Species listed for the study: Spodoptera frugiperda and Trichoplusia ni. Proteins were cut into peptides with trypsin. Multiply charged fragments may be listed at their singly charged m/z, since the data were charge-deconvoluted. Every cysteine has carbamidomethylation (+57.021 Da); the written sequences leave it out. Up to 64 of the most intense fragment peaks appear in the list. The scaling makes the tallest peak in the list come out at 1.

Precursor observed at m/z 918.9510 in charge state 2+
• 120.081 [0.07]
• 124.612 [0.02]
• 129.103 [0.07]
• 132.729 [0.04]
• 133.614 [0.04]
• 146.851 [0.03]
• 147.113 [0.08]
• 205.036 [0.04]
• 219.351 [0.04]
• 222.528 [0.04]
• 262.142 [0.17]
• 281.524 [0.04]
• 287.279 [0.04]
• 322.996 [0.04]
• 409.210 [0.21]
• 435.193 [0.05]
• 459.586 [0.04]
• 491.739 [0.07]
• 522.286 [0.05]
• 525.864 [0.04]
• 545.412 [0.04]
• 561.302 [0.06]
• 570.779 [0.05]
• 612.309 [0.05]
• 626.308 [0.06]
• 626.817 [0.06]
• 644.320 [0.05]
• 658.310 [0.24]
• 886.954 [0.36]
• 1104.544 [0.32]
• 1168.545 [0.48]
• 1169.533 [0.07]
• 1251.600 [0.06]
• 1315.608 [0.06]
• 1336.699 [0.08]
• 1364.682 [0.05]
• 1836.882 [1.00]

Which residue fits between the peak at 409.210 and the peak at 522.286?
The match is leucine or isoleucine (L/I): gap 113.076, residue mass 113.084.

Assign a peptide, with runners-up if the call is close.
LM(ox)DRHEALGEFIFDK, 99%

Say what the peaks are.
147.113  y1
262.142  y2
409.210  y3
522.286  y4
435.193  b7(2+)
491.739  b8(2+)
1168.545  b10
1315.608  b11
658.310  b11(2+)
129.103  y1-H2O
644.320  y11-H2O(2+)
1104.544  b10-CH4SO
886.954  prec-CH4SO(2+)
120.081  imm. F

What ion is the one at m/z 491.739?
The identity of the m/z 491.739 peak is b8(2+): the first 8 residues (LMDRHEAL), charge 2+.

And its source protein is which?
Ferritin heavy chain (Fer1HCH, A0A7E5WTY7, Trichoplusia ni), residues 190 to 204.

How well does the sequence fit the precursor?
The deviation from the calculated m/z of 918.9511 is -0.1 ppm.